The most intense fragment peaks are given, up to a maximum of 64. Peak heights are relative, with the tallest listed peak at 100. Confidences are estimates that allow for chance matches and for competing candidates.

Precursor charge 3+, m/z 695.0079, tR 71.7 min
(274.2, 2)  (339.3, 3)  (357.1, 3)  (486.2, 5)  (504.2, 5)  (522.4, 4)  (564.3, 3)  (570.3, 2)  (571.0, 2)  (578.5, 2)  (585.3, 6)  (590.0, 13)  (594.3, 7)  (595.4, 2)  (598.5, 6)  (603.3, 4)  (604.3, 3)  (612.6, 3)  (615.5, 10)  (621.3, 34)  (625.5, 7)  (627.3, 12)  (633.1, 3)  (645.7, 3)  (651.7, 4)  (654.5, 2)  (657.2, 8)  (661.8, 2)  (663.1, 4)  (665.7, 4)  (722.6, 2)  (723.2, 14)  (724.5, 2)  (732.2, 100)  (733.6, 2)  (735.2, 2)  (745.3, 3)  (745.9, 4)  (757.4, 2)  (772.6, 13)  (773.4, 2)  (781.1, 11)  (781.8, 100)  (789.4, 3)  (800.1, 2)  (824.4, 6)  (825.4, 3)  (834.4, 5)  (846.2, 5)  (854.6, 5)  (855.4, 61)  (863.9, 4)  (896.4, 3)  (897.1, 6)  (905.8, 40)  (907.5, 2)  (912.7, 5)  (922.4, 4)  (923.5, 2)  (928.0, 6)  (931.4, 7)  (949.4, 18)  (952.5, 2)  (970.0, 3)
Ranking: {"DASTFVGRAPEQTESFVNK": "99%"}
Calculated mass: 2082.0018 Da; Bonds covered: 11 of 18; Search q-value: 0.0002; Protein: Adenylosuccinate lyase (ade8, O60105); Position in protein: 442-460; Protein's organism: Schizosaccharomyces pombe; Observed mass: 2082.002 Da; Order taken from the database: D1-A2, G7-R8, P10-E11, S15-K19
Assignments: 732.2 (y13++) | 781.8 (y14++) | 855.4 (y15++) | 905.8 (y16++) | 621.3 (b6+) | 949.4 (y17++) | 723.2 (y6+) | 590.0 (y10++) | 772.6 (y14-H2O++) | 627.3 (y17-H2O+++ or y17-NH3+++) | 594.3 (y5+) | 824.4 (y7+) | 504.2 (b5-H2O+) | 834.4 (b8+) | 522.4 (b5+) | 825.4 (y7+ isotope) | 952.5 (y8+) | 274.2 (b3+) | 595.4 (y5+ isotope)

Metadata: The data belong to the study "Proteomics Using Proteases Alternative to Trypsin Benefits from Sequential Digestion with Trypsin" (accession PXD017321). The sample is from Schizosaccharomyces pombe OY26. Sample conditions: strain: oy26; material: whole cell lysate; extract: in-gel digest with AspN. Proteins were subjected to digestion with Asp-N. Acquisition details: instrument LTQ Orbitrap Elite, fragmentation CID. Fragment tolerance: 0.5 m/z.